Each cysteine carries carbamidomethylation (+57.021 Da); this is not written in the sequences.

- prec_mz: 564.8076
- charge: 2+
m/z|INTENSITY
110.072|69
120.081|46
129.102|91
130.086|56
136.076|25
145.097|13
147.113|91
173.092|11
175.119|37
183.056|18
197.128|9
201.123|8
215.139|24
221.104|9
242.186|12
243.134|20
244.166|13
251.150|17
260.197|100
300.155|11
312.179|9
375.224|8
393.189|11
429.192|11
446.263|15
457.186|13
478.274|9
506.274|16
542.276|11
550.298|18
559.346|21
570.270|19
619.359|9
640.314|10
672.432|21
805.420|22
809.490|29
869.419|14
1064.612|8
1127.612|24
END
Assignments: 147.11 y1 +K; 260.20 y2 +L; 375.22 y3 +D; 446.26 y4 +A; 559.35 y5 +L; 672.43 y6 +L; 809.49 y7 +H; 173.09 b2 +AT; 457.19 b4 +M[Oxidation]H; 570.27 b5 +L; 869.42 b8 +LAD; 129.10 y1-H2O; 130.09 y1-NH3; 242.19 y2-H2O; 393.19 b4-CH4SO; 506.27 b5-CH4SO; 619.36 b6-CH4SO; 805.42 b8-CH4SO; 145.10 a2; 429.19 a4; 542.28 a5; 251.15 int. HL; 300.16 int. LAD; 110.07 H immonium
Plausible peptides:
* ATM[Oxidation]HLLADLK	99%
PTMs: oxidation on M3 | Formula: C49H85N13O15S | Precursor error: -0.2 ppm | Bonds covered: 8 of 9 | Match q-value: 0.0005

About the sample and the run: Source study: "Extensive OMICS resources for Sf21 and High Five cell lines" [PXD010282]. Species in the dataset: Spodoptera frugiperda and Trichoplusia ni. Sample conditions: strain: Sf21; material: cells; extract: tryptic peptides, high pH reversed-phase prefractionated; method: MaxQuant Andromeda peak list, HCD FTMS. Proteolysis: trypsin. The software merged each recognised isotope cluster into one peak at charge 1.